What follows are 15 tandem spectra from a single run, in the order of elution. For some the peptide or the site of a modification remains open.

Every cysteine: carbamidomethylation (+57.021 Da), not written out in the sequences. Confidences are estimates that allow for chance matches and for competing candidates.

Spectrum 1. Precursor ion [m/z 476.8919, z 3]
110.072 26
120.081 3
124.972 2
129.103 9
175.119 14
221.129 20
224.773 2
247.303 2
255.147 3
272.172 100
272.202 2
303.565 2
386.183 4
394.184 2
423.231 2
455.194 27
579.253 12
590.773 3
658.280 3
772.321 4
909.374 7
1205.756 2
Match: TFHNEEQRDPR
ID confidence: strong
Intensity explained: 74%
What each peak is: 110.07 [Imm-H] | 120.08 [Imm-F] | 175.12 [y1] | 221.13 [a2] | 255.15 [y2-NH3] | 272.17 [y2] | 386.18 [b3] | 394.18 [y9 3+] | 579.25 [b9 2+] | 590.77 [y9 2+]

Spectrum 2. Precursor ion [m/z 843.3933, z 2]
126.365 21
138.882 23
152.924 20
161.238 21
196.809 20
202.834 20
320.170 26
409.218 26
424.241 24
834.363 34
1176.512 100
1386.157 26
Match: VTHATPGAAYSHCASR
ID confidence: weak
What each peak is: 320.17 [b3-H2O] | 409.22 [b4] | 1176.51 [y11]

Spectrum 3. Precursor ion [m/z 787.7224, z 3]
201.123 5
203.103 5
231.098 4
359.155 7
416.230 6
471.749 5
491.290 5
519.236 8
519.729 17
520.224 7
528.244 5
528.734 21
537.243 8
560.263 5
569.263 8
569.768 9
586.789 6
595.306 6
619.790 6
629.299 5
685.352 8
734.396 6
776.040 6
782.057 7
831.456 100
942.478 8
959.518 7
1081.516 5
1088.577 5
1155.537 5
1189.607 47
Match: QAEDKTNANTVTEQPAATESKK
ID confidence: strong
Intensity explained: 78%
What each peak is: 201.12 [internal-TV] | 203.10 [internal-TE-CO] | 231.10 [internal-TE] | 359.16 [internal-TEQ] | 416.23 [y8 2+] | 471.75 [y9-NH3 2+] | 491.29 [y4] | 528.24 [b10-H2O 2+] | 528.73 [b10-NH3 2+] | 537.24 [b10 2+] | 586.79 [b11 2+] | 595.31 [y11 2+] | 734.40 [y7] | 782.06 [precursor-NH3 3+] | 831.46 [y8] | 942.48 [y9-NH3] | 959.52 [y9] | 1081.52 [y20 2+] | 1088.58 [y10] | 1155.54 [b11-NH3] | 1189.61 [y11]

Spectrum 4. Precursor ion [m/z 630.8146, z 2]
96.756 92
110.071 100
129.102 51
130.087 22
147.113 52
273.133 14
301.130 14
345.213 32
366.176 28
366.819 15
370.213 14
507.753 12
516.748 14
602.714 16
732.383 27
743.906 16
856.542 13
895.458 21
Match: IDHYTAAGSPTK
ID confidence: strong
Intensity explained: 67%
What each peak is: 110.07 [Imm-H] | 129.10 [y1-H2O] | 130.09 [y1-NH3] | 147.11 [y1] | 273.13 [internal-HY-CO] | 301.13 [internal-HY] | 345.21 [y3] | 366.18 [b3] | 507.75 [y10-H2O 2+] | 732.38 [y8] | 895.46 [y9]

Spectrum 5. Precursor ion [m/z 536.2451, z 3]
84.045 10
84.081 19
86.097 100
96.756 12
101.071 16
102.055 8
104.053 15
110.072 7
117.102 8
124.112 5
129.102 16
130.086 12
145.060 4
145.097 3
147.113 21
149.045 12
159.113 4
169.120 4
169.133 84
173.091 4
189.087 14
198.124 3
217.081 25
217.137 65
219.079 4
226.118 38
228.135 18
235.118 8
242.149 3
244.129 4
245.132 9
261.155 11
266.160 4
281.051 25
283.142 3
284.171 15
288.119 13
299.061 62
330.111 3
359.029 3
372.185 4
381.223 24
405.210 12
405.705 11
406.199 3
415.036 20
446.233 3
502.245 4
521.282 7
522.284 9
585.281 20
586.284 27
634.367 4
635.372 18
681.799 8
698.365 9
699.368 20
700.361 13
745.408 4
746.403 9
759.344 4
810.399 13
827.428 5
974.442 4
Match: IMSEATNTEQM(ox)AHK
ID confidence: strong
Intensity explained: 37%
What each peak is: 84.05 [Imm-E-H2O] | 84.08 [Imm-K-NH3] | 86.10 [Imm-L/I] | 101.07 [Imm-Q] | 102.06 [Imm-E] | 104.05 [Imm-M] | 110.07 [Imm-H] | 129.10 [y1-H2O] | 130.09 [y1-NH3] | 147.11 [y1] | 217.14 [a2] | 245.13 [b2] | 266.16 [y2-H2O] | 284.17 [y2] | 288.12 [internal-SEA] | 502.25 [y4] | 681.80 [y12 2+] | 759.34 [y6] | 974.44 [y8]
Probably co-isolated: GSVQLGM(ox)PHK (2+), giving 145.06 [b2] | 244.13 [b3] | 372.19 [b4] | 381.22 [y3] | 585.28 [y5] | 698.37 [y6]

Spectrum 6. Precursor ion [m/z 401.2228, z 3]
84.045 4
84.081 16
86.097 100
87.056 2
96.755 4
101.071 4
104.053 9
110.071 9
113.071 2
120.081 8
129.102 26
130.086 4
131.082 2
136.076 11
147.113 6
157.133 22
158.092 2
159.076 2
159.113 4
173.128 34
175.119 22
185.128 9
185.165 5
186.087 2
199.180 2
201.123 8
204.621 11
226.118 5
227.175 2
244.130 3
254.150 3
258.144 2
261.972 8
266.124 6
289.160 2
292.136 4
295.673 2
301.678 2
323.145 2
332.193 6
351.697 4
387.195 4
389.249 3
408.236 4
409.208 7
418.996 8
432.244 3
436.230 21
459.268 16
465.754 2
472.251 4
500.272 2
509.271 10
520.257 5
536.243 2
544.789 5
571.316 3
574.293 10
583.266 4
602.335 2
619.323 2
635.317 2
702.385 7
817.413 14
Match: LASIDKDGINR
ID confidence: very strong
Intensity explained: 59%
What each peak is: 84.08 [Imm-K-NH3] | 86.10 [Imm-L/I] | 87.06 [Imm-N] | 131.08 [internal-AS-CO] | 157.13 [a2] | 158.09 [y1-NH3] | 159.08 [internal-AS] | 173.13 [internal-SI-CO] | 175.12 [y1] | 185.13 [b2] | 201.12 [internal-SI] | 244.13 [internal-DK] | 254.15 [b3-H2O] | 289.16 [y2] | 351.70 [y6 2+] | 409.21 [y7 2+] | 459.27 [y4] | 465.75 [y8 2+] | 500.27 [b5] | 509.27 [y9 2+] | 544.79 [y10 2+] | 574.29 [y5] | 702.39 [y6] | 817.41 [y7]

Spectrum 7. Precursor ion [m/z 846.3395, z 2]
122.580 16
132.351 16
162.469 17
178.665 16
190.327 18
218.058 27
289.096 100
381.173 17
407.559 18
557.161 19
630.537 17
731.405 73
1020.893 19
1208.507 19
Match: CGAFSM(ox)VCESAEEAK
ID confidence: weak
What each peak is: 218.06 [b2] | 289.10 [b3]

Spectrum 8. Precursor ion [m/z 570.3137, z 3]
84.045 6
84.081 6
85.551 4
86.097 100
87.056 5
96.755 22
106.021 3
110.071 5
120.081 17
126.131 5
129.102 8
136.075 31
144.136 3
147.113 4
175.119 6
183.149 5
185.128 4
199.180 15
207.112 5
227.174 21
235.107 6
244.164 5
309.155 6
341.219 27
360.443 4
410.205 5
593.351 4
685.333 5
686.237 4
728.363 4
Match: LIIPPNLGYGDSGAPPK
ID confidence: strong
Intensity explained: 69%
What each peak is: 84.08 [Imm-K-NH3] | 86.10 [Imm-L/I] | 87.06 [Imm-N] | 129.10 [y1-H2O] | 136.08 [Imm-Y] | 147.11 [y1] | 199.18 [a2] | 227.17 [b2] | 244.16 [y2] | 309.16 [internal-PPN] | 341.22 [y3] | 685.33 [y14 2+] | 728.36 [y8]

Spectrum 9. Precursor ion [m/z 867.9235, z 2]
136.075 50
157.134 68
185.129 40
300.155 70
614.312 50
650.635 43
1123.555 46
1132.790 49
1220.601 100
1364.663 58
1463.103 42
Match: ALDAGSPDLVSLCSMAK
ID confidence: strong
Intensity explained: 62%
What each peak is: 157.13 [a2] | 185.13 [b2] | 300.16 [b3] | 1123.56 [y10] | 1220.60 [y11] | 1364.66 [y13]

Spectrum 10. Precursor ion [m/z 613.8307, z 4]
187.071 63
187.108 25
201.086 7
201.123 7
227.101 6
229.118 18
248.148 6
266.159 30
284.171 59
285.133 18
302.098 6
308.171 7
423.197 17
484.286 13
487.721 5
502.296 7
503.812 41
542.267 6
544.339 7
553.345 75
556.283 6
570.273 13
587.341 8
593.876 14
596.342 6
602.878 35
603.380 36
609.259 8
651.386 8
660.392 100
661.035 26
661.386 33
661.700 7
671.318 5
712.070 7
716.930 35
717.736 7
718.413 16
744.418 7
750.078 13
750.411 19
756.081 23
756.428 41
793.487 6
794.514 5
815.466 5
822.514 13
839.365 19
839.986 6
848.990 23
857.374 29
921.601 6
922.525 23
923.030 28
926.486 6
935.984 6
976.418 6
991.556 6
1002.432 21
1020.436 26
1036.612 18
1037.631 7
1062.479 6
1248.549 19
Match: DADGLHFTYLDVVGRPVISIHK
ID confidence: very strong
Intensity explained: 72%
What each peak is: 187.07 [b2] | 201.12 [internal-IS] | 229.12 [internal-LD] | 266.16 [y2-H2O] | 284.17 [y2] | 285.13 [internal-HF] | 302.10 [b3] | 308.17 [internal-GLH] | 423.20 [internal-DGLH] | 484.29 [y4] | 503.81 [y9 2+] | 544.34 [y10-H2O 2+] | 553.35 [y10 2+] | 593.88 [y11-H2O 2+] | 602.88 [y11 2+] | 603.38 [y11 2+ isotope] | 609.26 [b6] | 651.39 [y12-H2O 2+] | 660.39 [y12 2+] | 661.04 [y17 3+] | 716.93 [y13 2+] | 717.74 [y19 3+] | 756.08 [y20 3+] | 793.49 [y7] | 839.37 [b8-H2O] | 839.99 [y15-H2O 2+] | 848.99 [y15 2+] | 857.37 [b8] | 922.53 [y16 2+] | 923.03 [y16 2+ isotope] | 1002.43 [b9-H2O] | 1020.44 [b9] | 1248.55 [b11]

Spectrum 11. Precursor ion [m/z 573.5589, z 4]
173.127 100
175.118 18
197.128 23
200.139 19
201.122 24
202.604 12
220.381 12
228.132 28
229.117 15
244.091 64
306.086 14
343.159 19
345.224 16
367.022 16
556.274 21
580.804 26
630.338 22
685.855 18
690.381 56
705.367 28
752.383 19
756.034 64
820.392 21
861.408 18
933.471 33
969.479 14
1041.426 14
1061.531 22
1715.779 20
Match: FKDVSLVDQVVQLDSEWRK
ID confidence: strong
Intensity explained: 31%
What each peak is: 343.16 [internal-VDQ] | 580.80 [y9 2+] | 630.34 [y10 2+] | 685.86 [y11-NH3 2+] | 690.38 [b6] | 705.37 [y5] | 820.39 [y6] | 933.47 [y7] | 1061.53 [y8]

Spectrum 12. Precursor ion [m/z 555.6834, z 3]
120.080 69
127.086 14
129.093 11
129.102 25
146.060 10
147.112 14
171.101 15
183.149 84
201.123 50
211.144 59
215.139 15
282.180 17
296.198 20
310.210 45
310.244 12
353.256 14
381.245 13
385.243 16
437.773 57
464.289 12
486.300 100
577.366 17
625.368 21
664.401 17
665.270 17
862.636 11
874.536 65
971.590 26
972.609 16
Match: ITVAPIVPPIAVFLSK
ID confidence: strong
Intensity explained: 85%
What each peak is: 120.08 [Imm-F] | 129.10 [y1-H2O] | 147.11 [y1] | 183.15 [internal-PI-CO] | 201.12 [internal-TV] | 211.14 [internal-PI] | 215.14 [b2] | 282.18 [internal-API] | 296.20 [b3-H2O] | 310.21 [internal-PIV] | 385.24 [b4] | 437.77 [y8 2+] | 464.29 [b5-H2O] | 486.30 [y9 2+] | 577.37 [b6-H2O] | 625.37 [internal-PPIAVF] | 664.40 [y6] | 874.54 [y8] | 971.59 [y9]

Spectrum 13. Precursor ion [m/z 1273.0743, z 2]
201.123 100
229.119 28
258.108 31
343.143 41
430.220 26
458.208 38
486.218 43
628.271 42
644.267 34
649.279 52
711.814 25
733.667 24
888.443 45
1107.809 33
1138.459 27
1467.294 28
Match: DIEQYYNTQIEEMPM(ox)NVADLI
ID confidence: weak
What each peak is: 201.12 [a2] | 229.12 [b2] | 258.11 [internal-EQ] | 458.21 [internal-PM(ox)NV] | 486.22 [b4] | 644.27 [internal-PM(ox)NVAD] | 649.28 [b5] | 888.44 [y8] | 1138.46 [b9-NH3]

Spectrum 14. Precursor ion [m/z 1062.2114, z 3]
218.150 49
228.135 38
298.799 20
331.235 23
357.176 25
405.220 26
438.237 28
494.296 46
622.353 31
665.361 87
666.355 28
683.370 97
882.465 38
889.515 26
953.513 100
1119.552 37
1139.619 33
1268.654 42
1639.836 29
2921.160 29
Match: INPTGTVPALVDDEFSLFESVAM(ox)IQYLAK
ID confidence: strong
Intensity explained: 80%
What each peak is: 218.15 [y2] | 228.14 [b2] | 331.24 [y3] | 357.18 [internal-PTGT] | 494.30 [y4] | 622.35 [y5] | 665.36 [b7-H2O] | 666.36 [b7-NH3] | 683.37 [b7] | 882.47 [y7] | 889.52 [y8-CH4SO] | 953.51 [y8] | 1139.62 [y10] | 1268.65 [y11]

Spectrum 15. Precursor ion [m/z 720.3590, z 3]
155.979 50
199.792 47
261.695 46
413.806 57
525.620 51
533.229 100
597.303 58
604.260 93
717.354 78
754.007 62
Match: (pyro)-QALQLLTDSVNEFLAGEGDR
ID confidence: weak
What each peak is: 533.23 [y5] | 604.26 [y6] | 717.35 [y7]

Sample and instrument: Organism of origin: Trichoplax sp. H2. Sample conditions: material: whole animals. Cleavage enzyme: trypsin. Data were collected with HCD fragmentation on Q Exactive.